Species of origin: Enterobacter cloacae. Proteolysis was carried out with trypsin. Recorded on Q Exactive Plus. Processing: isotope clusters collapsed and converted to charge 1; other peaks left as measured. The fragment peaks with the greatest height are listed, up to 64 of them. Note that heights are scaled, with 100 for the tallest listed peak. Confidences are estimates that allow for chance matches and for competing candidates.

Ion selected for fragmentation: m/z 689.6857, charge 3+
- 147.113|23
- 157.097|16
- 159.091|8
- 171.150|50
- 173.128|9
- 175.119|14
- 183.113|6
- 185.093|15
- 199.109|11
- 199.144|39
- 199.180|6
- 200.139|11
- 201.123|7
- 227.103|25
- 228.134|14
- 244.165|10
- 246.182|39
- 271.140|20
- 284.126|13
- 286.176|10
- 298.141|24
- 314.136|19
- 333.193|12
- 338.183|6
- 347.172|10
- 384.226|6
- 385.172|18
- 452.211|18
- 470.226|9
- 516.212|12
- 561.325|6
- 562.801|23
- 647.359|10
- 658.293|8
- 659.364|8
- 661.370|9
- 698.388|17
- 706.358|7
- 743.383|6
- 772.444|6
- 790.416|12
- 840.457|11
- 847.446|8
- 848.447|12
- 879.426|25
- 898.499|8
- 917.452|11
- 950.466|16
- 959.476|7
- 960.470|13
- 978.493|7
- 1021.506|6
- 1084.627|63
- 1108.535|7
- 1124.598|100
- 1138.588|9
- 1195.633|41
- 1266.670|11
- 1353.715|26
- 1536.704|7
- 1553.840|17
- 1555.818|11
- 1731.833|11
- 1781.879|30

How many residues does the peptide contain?
It has 20 residues.

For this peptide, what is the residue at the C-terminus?
Lysine, written K.

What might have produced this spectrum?
1. VVSPEAMSAAPESLHSLDVK [secure, 99%]

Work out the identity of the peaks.
y1 147.11
internal SP-28 157.10
a2 171.15
internal SL-28 173.13
internal SL-18 183.11
internal SP 185.09
internal PE-28 199.11
b2 199.14
internal SL 201.12
internal PE 227.10
y2 246.18
b3 286.18
internal PEA 298.14
internal SPE 314.14
internal SLH 338.18
internal SPEA 385.17
internal PEAMS 516.21
y5 561.33
y10^2 562.80
y6 698.39
y8 898.50
y10 1124.60
y11 1195.63
y12 1266.67
y13 1353.72
y17 1781.88

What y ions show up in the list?
y1, y2, y5, y6, y8, y10, y11, y12, y13 and y17.

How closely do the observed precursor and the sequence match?
-0.1 ppm, based on a calculated m/z of 689.6857.